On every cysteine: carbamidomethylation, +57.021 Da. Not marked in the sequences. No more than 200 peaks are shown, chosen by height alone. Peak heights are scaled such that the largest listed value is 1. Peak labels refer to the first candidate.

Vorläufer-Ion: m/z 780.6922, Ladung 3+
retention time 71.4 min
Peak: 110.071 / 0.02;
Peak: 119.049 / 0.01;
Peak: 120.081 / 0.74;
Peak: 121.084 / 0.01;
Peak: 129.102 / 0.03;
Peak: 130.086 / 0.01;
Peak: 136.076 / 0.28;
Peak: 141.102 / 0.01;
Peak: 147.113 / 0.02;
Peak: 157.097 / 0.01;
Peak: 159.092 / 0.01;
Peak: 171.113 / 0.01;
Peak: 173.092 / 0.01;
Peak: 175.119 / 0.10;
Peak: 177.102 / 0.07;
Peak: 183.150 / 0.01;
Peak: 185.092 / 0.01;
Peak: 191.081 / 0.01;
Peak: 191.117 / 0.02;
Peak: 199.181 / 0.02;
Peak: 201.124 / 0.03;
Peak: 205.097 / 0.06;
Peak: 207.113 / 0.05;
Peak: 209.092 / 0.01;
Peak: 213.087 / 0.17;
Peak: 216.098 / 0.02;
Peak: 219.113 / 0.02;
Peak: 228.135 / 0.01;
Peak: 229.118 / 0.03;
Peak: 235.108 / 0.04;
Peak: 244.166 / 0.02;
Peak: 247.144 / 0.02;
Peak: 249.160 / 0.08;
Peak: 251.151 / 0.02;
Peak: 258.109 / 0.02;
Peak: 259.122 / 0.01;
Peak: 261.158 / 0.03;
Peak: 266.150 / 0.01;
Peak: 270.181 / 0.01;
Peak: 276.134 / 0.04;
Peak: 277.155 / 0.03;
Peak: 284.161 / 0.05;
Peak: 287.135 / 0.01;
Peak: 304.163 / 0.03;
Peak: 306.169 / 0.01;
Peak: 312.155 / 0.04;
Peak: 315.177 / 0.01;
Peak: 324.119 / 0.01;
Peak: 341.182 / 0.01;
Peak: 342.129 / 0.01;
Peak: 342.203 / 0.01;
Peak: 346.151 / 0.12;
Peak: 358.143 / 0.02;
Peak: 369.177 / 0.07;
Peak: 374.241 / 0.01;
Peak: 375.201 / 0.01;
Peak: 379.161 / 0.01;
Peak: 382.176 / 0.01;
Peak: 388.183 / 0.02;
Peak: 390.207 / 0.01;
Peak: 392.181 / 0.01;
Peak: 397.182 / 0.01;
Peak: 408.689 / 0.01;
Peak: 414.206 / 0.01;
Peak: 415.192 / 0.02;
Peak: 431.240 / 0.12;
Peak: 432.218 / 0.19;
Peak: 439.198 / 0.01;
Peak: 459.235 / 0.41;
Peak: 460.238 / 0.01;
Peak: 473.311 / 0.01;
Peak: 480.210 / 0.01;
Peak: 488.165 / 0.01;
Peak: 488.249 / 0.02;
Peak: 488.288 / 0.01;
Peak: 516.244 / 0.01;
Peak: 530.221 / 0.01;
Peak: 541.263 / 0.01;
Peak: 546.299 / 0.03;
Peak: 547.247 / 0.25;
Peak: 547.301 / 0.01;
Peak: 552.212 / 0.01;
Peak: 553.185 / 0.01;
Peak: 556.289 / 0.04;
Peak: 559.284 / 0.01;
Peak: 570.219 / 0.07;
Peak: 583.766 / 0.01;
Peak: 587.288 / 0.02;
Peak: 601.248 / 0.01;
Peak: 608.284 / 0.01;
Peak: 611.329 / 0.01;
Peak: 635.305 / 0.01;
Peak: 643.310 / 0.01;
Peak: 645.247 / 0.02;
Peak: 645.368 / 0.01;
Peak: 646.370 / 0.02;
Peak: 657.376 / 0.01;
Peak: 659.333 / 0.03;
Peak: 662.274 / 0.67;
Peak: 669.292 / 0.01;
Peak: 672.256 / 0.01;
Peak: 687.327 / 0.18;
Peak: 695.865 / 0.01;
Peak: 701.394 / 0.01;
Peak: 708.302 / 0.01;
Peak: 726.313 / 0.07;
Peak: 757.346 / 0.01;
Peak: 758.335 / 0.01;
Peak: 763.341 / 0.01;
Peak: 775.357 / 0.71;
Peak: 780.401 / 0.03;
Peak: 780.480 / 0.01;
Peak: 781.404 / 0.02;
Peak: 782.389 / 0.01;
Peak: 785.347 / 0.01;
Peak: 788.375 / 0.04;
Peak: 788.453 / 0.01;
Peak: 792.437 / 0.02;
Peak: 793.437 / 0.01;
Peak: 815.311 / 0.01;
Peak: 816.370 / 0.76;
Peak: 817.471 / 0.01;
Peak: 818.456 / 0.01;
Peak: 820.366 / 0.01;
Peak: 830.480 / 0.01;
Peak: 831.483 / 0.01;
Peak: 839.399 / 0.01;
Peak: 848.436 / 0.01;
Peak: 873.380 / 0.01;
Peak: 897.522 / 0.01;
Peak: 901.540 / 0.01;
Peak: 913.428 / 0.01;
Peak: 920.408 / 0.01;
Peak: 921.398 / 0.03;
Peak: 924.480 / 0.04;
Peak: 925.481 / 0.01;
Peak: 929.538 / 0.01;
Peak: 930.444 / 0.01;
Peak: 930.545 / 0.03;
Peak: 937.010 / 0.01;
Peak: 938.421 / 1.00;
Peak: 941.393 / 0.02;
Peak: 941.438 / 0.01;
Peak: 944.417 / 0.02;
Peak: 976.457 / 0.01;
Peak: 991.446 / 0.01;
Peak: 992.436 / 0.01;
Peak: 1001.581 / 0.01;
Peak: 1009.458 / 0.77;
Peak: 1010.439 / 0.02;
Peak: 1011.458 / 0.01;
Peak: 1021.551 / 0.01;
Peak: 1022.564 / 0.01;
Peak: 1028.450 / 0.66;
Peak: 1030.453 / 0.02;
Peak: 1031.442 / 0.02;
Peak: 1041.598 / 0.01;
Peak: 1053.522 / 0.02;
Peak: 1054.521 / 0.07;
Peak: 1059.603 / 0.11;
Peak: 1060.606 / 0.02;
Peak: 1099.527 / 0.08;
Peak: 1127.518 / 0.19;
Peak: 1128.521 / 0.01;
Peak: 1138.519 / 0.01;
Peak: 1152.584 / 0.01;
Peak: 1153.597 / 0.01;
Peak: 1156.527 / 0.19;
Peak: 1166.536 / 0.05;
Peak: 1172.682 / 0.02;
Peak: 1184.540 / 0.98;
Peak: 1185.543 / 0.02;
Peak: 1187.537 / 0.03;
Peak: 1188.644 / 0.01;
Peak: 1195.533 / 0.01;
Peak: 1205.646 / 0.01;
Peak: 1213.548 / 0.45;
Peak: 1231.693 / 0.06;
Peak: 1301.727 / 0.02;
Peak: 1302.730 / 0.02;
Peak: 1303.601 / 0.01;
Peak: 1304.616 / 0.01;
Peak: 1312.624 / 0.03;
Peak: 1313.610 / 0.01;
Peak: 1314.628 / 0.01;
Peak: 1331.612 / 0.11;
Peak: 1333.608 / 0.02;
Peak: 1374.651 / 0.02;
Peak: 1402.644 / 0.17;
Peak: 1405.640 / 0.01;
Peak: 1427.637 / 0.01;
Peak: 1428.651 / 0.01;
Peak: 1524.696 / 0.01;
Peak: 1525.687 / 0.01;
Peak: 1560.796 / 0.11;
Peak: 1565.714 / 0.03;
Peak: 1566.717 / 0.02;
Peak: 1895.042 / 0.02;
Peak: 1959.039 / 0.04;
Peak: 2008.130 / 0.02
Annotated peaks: 938.42 (y7); 1184.54 (b11); 1009.46 (y8); 816.37 (b7); 120.08 (Imm-F); 775.36 (y6); 662.27 (y5); 1028.45 (b9); 1213.55 (y10); 459.24 (b4); 136.08 (Imm-Y); 547.25 (y4); 1156.53 (y9); 1127.52 (b10); 432.22 (y3); 687.33 (b6); 1402.64 (b13); 213.09 (int(PD)); 346.15 (b3); 431.24 (a4); 1331.61 (b12); 175.12 (y1); 249.16 (int(YI-CO)); 1099.53 (a10); 570.22 (int(PMEPD)); 177.10 (int(GF-CO)); 369.18 (int(PDVG)); 205.10 (int(GF)); 207.11 (int(AY-CO)); 1166.54 (b11-H2O); 235.11 (int(AY)); 276.13 (int(GFA)); 312.16 (int(PDV)); 556.29 (b5); 788.38 (a7); 201.12 (int(ID-CO)); 304.16 (y2); 1565.71 (b14); 229.12 (int(ID)); 921.40 (y7-NH3); 659.33 (a6); 129.10 (int(VG-CO)); 1312.62 (y11); 277.16 (int(YI)); 1374.65 (a13); 219.11 (int(FA)); 645.25 (y5-NH3); 415.19 (y3-NH3); 1566.72 (b14 iso1); 358.14 (int(PME)); 251.15 (int(HL)); 191.12 (int(FA-CO)); 1185.54 (b11 iso1); 1010.44 (b9-H2O); 110.07 (Imm-H); 258.11 (int(QE)); 388.18 (y6(2+)); 1128.52 (b10 iso1); 669.29 (int(PMEPDV)); 516.24 (int(PDVGF)); 324.12 (int(EPD-H2O)); 1428.65 (y12 iso1); 185.09 (int(PD-CO)); 191.08 (b2-H2O); 157.10 (int(VG)); 758.34 (y6-NH3); 1427.64 (y12); 209.09 (b2); 408.69 (b7(2+)); 287.14 (y2-NH3); 1195.53 (y10-H2O); 121.08 (Imm-F iso1); 530.22 (y4-NH3); 414.21 (y3-H2O); 439.20 (int(GFAY)); 375.20 (int(VGFA)); 342.13 (int(EPD)); 992.44 (y8-NH3); 991.45 (y8-H2O); 757.35 (y6-H2O); 382.18 (int(FAY)); 920.41 (y7-H2O); 488.17 (int(DDQE)); 1525.69 (y13 iso1); 392.18 (int(YID)); 913.43 (b8); 1138.52 (y9-H2O); 583.77 (b11-H2O(2+)); 460.24 (b4 iso1); 1524.70 (y13)
Proposed sequence: [-17.0265]-QPHLPMEPDVGFAYIDDQER
P(correct): 99%
Other possibilities: none in contention
Elemental formula: C104H150N26O34S | Share of listed intensity explained: 86% | Cleavages seen: 18 of 19 | Measured neutral mass: 2339.055 Da | Residues the ladder does not order: Q1-P2

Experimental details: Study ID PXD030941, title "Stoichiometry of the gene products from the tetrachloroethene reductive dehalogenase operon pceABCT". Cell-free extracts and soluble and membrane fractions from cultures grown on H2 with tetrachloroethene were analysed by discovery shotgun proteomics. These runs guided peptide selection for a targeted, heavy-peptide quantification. Protein cleavage by trypsin. Which instrument? Orbitrap Exploris 480.